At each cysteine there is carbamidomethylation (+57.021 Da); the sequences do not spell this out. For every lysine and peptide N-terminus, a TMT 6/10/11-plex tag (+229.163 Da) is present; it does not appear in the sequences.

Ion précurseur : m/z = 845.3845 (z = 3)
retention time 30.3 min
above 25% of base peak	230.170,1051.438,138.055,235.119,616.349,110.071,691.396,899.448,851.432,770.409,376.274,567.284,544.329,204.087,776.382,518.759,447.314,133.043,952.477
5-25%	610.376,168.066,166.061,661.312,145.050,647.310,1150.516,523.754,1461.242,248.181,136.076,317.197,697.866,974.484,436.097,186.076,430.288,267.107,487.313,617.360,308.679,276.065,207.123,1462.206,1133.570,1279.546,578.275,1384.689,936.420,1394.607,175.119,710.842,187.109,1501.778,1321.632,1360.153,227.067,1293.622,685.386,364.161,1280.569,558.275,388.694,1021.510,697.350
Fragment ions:
133.04 imm(C(cam))
230.17 intact tag
317.20 b1
376.27 y1
430.29 b2
436.10 int. CCD
447.31 y2
487.31 b3
518.76 y7-17^2+
544.33 y3
616.35 b4
691.40 y4
776.38 b5
851.43 y5
936.42 b6
952.48 y6
1051.44 b7
1150.52 b8
1279.55 b9
Candidates:
- SLGECCDVEDSTTCFN(-nh3)AK [0.40]

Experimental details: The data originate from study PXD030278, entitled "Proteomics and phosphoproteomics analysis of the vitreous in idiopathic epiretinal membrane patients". Biological source: Homo sapiens. Sample details: material: vitreous humor. The peptides result from digestion with trypsin. The instrument in this experiment was Orbitrap Exploris 480; ions were fragmented by HCD.